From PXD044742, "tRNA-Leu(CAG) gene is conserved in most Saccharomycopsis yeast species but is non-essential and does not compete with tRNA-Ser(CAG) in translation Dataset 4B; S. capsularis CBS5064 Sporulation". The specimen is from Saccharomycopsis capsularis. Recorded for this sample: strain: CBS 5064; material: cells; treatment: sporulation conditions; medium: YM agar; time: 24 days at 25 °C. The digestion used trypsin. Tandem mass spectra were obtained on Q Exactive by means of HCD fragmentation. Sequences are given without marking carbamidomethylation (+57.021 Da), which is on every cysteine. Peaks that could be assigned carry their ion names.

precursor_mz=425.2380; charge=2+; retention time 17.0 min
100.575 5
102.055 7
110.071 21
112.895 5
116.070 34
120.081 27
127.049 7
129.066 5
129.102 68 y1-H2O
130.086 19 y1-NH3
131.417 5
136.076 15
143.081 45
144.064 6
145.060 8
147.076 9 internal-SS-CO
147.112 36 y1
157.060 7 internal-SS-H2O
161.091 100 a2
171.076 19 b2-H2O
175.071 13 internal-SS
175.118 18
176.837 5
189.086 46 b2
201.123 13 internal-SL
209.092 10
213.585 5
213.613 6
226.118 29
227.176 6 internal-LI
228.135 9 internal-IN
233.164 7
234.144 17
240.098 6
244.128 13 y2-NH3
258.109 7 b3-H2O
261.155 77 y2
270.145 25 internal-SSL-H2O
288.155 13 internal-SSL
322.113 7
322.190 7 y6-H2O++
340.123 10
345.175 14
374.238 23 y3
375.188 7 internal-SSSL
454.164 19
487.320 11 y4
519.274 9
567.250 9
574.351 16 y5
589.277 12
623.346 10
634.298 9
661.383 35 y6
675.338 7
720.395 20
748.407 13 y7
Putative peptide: TSSSLINK (99%)
Chemical formula: C35H64N10O14
Monoisotopic mass: 848.4603 Da
Mass error: +1.3 ppm
Backbone bonds with an ion: 7 of 7
Precursor neutral mass: 848.461 Da
Residues whose order the peaks leave open: none